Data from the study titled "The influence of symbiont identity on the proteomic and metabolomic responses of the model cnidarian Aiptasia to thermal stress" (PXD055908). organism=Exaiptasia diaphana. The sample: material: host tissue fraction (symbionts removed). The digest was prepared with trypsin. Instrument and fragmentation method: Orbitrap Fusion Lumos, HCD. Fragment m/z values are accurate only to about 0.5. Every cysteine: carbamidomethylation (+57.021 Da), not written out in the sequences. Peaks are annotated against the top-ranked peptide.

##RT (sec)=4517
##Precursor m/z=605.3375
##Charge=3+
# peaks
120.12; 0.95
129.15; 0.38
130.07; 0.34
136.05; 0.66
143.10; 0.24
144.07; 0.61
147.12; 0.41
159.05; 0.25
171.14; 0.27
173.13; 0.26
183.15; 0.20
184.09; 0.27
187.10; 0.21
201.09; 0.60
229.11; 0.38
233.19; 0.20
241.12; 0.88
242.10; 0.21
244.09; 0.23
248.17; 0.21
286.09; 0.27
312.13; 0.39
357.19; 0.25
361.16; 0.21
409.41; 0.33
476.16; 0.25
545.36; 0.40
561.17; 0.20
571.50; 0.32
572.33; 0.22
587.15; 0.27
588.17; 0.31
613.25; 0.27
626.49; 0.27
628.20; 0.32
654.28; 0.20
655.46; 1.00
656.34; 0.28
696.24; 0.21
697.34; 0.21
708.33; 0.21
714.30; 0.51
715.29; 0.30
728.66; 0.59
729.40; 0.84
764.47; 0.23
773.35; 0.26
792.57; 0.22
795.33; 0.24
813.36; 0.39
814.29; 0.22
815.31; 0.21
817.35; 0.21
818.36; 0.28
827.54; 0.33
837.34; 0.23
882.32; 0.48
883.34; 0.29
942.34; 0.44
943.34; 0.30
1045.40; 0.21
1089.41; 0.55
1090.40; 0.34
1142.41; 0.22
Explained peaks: 136.05 is imm Y | 201.09 is b2+ | 147.12 is y1+ | 545.36 is y5+ | 129.15 is y1-H2O+ | 626.49 is b12-H2O++ | 173.13 is a2+ | 795.33 is y7+ | 708.33 is y6+ | 183.15 is b2-H2O+ | 654.28 is b7-H2O+
Best match: VTVTGLTPYSSYTLAIK
Estimated probability: 99%
Molecular formula: C84H136N18O26
Matched intensity: 17%
Cleavages seen: 5 of 16
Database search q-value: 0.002
Order not shown by the fragments: V1-T2, V3-S10, T13-I16